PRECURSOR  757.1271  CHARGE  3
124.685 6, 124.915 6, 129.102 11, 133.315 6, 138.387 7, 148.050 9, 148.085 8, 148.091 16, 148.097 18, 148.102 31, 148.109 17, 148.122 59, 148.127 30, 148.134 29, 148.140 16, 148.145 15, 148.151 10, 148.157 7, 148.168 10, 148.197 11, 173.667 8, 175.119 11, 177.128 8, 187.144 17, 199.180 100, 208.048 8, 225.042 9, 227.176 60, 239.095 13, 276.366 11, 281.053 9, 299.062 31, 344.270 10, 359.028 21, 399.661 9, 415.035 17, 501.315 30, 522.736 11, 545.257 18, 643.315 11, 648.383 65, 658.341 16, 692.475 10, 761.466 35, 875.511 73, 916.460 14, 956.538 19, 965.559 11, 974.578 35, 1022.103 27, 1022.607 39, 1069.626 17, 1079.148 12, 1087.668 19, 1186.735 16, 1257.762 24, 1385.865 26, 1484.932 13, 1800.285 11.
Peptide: IILSDDKVKAVLVNIFGGIVR (confidence 99%)
Theoretical neutral mass: 2268.3569 Da; Error: +1.1 ppm; Backbone bonds with an ion: 13 of 20; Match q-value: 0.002; Protein: Succinate--CoA ligase [ADP-forming] subunit beta (sucC, P0A838)
Marked peaks: 175.12 y1 | 199.18 a2 | 227.18 b2 | 501.32 y5 | 648.38 y6 | 761.47 y7 | 875.51 y8 | 965.56 y18 2+ | 974.58 y9 | 1022.10 y19 2+ | 1022.61 y19 2+ 13C | 1087.67 y10 | 1186.74 y11 | 1257.76 y12 | 1385.87 y13 | 1484.93 y14

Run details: Species sampled: Escherichia coli. The study develops a neural network (xiRT) to predict chromatographic retention times of crosslinked peptides and uses them to rescore crosslink identifications. Data come from a DSS-crosslinked E. coli lysate separated by SEC, SCX, hSAX and reversed-phase chromatography, and from a crosslinked Fanconi anaemia monoubiquitin ligase complex separated by SCX and reversed phase. Recorded for this sample: material: Fanconi anaemia monoubiquitin ligase complex; extract: SCX fractionation; fraction: SCX 17. Digestion protease: trypsin. The instrument used was Q Exactive.